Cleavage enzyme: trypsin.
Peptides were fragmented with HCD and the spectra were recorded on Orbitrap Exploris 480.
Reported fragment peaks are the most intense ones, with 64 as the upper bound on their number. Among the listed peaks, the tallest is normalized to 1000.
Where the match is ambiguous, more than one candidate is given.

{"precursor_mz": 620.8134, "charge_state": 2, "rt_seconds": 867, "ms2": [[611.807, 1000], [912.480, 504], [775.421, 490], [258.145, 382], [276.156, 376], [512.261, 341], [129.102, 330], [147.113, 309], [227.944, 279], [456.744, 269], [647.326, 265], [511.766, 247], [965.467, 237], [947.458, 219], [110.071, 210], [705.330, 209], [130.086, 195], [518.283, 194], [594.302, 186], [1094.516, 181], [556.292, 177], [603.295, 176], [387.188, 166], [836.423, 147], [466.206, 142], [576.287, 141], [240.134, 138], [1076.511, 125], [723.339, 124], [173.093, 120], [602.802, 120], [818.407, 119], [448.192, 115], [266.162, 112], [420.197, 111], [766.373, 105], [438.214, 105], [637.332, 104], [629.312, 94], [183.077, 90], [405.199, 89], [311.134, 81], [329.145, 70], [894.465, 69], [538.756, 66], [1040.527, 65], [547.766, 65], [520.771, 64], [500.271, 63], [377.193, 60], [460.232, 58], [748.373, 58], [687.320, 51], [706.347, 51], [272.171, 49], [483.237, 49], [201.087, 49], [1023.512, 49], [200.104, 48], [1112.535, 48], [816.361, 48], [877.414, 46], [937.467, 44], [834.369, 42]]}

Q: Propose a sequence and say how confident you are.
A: EAQHKELEEK
Assignment confidence: 99%

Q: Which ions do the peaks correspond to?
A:
m/z 147.113: y1
m/z 276.156: y2
m/z 405.199: y3
m/z 518.283: y4
m/z 647.326: y5
m/z 775.421: y6
m/z 912.480: y7
m/z 456.744: y7 2+
m/z 1040.527: y8
m/z 520.771: y8 2+
m/z 556.292: y9 2+
m/z 201.087: b2
m/z 329.145: b3
m/z 466.206: b4
m/z 594.302: b5
m/z 723.339: b6
m/z 836.423: b7
m/z 965.467: b8
m/z 483.237: b8 2+
m/z 1094.516: b9
m/z 547.766: b9 2+
m/z 129.102: y1-H2O
m/z 130.086: y1-NH3
m/z 258.145: y2-H2O
m/z 387.188: y3-H2O
m/z 500.271: y4-H2O
m/z 629.312: y5-H2O
m/z 894.465: y7-H2O
m/z 1023.512: y8-NH3
m/z 511.766: y8-H2O 2+
m/z 512.261: y8-NH3 2+
m/z 183.077: b2-H2O
m/z 311.134: b3-H2O
m/z 448.192: b4-H2O
m/z 576.287: b5-H2O
m/z 705.330: b6-H2O
m/z 818.407: b7-H2O
m/z 947.458: b8-H2O
m/z 1076.511: b9-H2O
m/z 538.756: b9-H2O 2+
m/z 173.093: a2
m/z 438.214: a4
m/z 611.807: precursor-H2O 2+
m/z 200.104: int(AQ)
m/z 266.162: int(HK)
m/z 110.071: imm. H

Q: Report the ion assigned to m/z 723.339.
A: The peak at m/z 723.339 is assigned to b6, which represents the first 6 residues (EAQHKE), charge 1+.

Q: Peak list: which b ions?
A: b2, b3, b4, b5, b6, b7, b8 and b9.